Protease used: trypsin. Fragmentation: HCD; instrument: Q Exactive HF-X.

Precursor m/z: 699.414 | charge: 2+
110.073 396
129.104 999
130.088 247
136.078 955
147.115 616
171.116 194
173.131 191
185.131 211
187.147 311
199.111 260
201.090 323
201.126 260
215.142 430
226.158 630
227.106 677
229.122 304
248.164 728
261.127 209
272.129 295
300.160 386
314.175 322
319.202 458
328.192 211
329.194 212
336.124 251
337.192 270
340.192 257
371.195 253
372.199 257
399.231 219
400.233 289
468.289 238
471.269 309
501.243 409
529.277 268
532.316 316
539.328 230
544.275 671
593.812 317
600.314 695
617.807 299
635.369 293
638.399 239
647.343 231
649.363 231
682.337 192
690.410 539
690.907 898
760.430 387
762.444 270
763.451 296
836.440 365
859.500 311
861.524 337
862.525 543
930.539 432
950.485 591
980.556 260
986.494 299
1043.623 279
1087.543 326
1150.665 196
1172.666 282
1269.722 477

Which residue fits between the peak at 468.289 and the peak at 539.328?
It works out to 71.039, which fits alanine (A) (residue mass 71.037).

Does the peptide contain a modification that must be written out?
The answer is no.

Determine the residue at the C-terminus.
Lysine (K).

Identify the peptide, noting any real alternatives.
KPELAVLDNVATK
Reliability: very strong

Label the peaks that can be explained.
y1-H2O+ (129.104), y1-NH3+ (130.088), y1+ (147.115), b2+ (226.158), y2+ (248.164), int(ELA) (314.175), y3+ (319.202), int(VLD) (328.192), b3-H2O+ (337.192), int(PEL) (340.192), int(AVLD) (399.231), b4+ (468.289), y5+ (532.316), b5+ (539.328), y12++ (635.369), b6+ (638.399), y6+ (647.343), prec-H2O++ (690.410), prec-NH3++ (690.907), y7+ (760.430), y8+ (859.500), y9+ (930.539), b9+ (980.556), y10+ (1043.623), b11+ (1150.665), y11+ (1172.666), y12+ (1269.722)

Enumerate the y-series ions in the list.
y1, y2, y3, y5, y6, y7, y8, y9, y10, y11 and y12.

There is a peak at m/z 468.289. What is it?
m/z 468.289 is b4+: the first 4 residues (KPEL), charge 1+.

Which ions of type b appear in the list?
b2, b4, b5, b6, b9 and b11.

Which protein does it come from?
DUF853 domain-containing protein (CNY62_00580, A0A291BUX7, Brochothrix thermosphacta), residues 1645 to 1657; it is shared, with other genes numbering 1.